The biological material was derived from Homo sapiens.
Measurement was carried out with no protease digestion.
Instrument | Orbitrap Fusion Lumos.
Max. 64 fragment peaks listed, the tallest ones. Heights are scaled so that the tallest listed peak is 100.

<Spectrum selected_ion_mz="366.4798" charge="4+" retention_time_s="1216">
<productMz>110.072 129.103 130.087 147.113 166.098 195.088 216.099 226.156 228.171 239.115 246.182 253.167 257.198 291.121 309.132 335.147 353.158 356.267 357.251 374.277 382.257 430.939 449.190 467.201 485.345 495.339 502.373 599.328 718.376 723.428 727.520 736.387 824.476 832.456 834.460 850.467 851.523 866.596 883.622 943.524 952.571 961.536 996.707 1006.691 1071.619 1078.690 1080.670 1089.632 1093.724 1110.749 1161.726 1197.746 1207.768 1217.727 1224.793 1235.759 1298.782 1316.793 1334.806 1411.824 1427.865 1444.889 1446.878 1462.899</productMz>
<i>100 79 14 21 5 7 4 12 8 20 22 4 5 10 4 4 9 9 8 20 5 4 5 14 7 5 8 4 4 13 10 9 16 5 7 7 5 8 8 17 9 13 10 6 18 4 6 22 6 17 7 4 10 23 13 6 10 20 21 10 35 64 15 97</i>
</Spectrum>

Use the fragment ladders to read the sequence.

Precursor m/z 366.4798 at 4+ works out to 1461.890 Da neutral mass.

y ladder as read from the C-terminus, with water plus a proton (19.018) as the base:
y1 147.113: +128.095 = K
y2 246.182: +99.069 = V
y3 374.277: +128.095 = K
y4 502.373: +128.096 = K
y6 727.520: +225.147 = a gap consistent with K + P
y7 883.622: +156.102 = R
y8 996.707: +113.085 = L/I
y9 1110.749: +114.042 = N
y10 1224.793: +114.044 = N
Going from the last y ion to the whole peptide (MH+): 238.10 = a gap consistent with H + T

b ladder, starting at 1.007 for a proton, read from the N-terminus:
b2 239.115: +238.108 = a gap consistent with H + T
b3 353.158: +114.043 = N
b4 467.201: +114.043 = N
b6 736.387: +269.186 = a gap consistent with L/I + R
b8 961.536: +225.149 = a gap consistent with K + P
b9 1089.632: +128.096 = K
b10 1217.727: +128.095 = K
b11 1316.793: +99.066 = V
Taking water and the last b ion from MH+ leaves 128.09 = K

These steps get as far as [gap 238.108]NNLR[gap 225.149]KKVK, leaving the gaps open. Any L could be I.

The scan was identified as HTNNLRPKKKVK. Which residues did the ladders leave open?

HT accounts for the 238.108 gap (calc. 238.107).
PK accounts for the 225.149 gap (calc. 225.148).
Its calculated mass is 1461.889 Da, and the precursor gives 1461.890.

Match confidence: 99%
Ion assignments:
  147.11 y(1)
  246.18 y(2)
  374.28 y(3)
  502.37 y(4)
  727.52 y(6)
  883.62 y(7)
  996.71 y(8)
  1110.75 y(9)
  1224.79 y(10)
  239.12 b(2)
  353.16 b(3)
  467.20 b(4)
  736.39 b(6)
  961.54 b(8)
  1089.63 b(9)
  1217.73 b(10)
  1316.79 b(11)
  129.10 y(1)-18
  130.09 y(1)-17
  228.17 y(2)-18
  356.27 y(3)-18
  357.25 y(3)-17
  485.35 y(4)-17
  866.60 y(7)-17
  1093.72 y(9)-17
  1207.77 y(10)-17
  335.15 b(3)-18
  449.19 b(4)-18
  718.38 b(6)-18
  943.52 b(8)-18
  1071.62 b(9)-18
  1298.78 b(11)-18
  1462.90 p
  216.10 internal TN
  226.16 internal PK
  257.20 internal KK
  382.26 internal RPK
  495.34 internal LRPK
  110.07 immonium H